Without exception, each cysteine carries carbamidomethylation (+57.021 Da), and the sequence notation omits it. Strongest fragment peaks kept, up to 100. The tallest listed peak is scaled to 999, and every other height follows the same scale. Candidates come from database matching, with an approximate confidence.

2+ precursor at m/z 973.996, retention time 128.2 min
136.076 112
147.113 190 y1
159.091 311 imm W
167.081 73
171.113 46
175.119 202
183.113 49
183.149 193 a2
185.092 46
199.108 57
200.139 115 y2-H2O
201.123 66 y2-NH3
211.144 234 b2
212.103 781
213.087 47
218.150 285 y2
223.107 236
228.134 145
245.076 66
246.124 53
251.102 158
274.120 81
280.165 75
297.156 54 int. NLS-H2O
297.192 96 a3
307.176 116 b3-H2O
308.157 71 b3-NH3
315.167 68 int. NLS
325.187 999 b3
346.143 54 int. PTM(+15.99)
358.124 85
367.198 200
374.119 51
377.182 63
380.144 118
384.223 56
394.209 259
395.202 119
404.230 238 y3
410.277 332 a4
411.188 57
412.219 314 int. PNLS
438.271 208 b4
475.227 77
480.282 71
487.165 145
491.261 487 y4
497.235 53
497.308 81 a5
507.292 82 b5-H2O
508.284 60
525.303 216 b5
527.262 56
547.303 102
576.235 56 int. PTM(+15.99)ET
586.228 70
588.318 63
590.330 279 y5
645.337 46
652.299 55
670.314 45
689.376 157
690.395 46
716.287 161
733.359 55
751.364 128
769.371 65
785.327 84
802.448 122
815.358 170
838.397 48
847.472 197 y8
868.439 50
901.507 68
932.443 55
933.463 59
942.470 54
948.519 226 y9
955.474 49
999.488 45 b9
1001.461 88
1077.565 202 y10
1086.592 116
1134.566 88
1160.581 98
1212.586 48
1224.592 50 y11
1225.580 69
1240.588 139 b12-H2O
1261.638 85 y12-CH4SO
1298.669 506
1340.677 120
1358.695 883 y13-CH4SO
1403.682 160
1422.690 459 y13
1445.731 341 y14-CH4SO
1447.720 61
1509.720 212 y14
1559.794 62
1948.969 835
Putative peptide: LPNLSPTM(+15.99)ETGTVVSWAK
Reliability: firm
Monoisotopic mass: 1945.9819 Da
Matched intensity: 51%

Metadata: organism=Schistosoma mansoni. The sample: material: male head; time: adult, 45 days after mouse infection; sex: male. Proteins were cut into peptides with trypsin.